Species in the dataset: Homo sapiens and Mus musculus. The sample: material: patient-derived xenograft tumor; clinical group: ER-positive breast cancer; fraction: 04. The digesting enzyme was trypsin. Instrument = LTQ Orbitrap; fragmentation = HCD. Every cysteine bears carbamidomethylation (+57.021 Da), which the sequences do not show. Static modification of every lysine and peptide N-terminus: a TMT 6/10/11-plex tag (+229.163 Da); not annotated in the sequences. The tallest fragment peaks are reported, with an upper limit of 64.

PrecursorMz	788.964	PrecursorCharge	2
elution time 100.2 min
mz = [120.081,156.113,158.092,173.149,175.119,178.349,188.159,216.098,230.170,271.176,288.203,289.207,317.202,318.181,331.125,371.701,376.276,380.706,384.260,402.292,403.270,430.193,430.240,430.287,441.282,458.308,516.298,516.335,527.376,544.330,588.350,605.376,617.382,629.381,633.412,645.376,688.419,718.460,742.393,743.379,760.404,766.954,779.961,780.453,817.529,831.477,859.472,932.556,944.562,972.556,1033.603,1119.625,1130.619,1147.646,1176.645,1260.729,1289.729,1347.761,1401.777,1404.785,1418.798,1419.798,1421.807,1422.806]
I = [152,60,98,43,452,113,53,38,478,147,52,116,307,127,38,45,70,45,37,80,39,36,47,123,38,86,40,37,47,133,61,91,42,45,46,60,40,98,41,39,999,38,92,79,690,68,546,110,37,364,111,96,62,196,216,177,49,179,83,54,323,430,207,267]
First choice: SLNTDVLFGLLR
Confidence in the match: near certain, 99%
Runners-up: none found
Modifications: only the fixed ones
Molecular formula: C69[13C]4H122N17[15N]O20
Backbone bonds with an ion: 11 of 11
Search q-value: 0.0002
Order not shown by the fragments: none
Interpreted peaks:
120.081: F immonium
158.092: y1-NH3
175.119: y1
216.098: internal NT
230.170: tag ion
271.176: y2-NH3
288.203: y2
289.207: a1
317.202: b1
318.181: internal LFG
331.125: internal NTD
384.260: y3-NH3
402.292: a2
430.193: internal NTDV
430.287: b2
441.282: y4-NH3
458.308: y4
516.335: a3
544.330: b3
588.350: y5-NH3
605.376: y5
617.382: a4
645.376: b4
718.460: y6
742.393: b5-H2O
743.379: b5-NH3
760.404: b5
779.961: prec-H2O++
780.453: prec-NH3++
817.529: y7
831.477: a6
859.472: b6
932.556: y8
944.562: a7
972.556: b7
1033.603: y9
1119.625: b8
1130.619: y10-NH3
1147.646: y10
1176.645: b9
1260.729: y11
1289.729: b10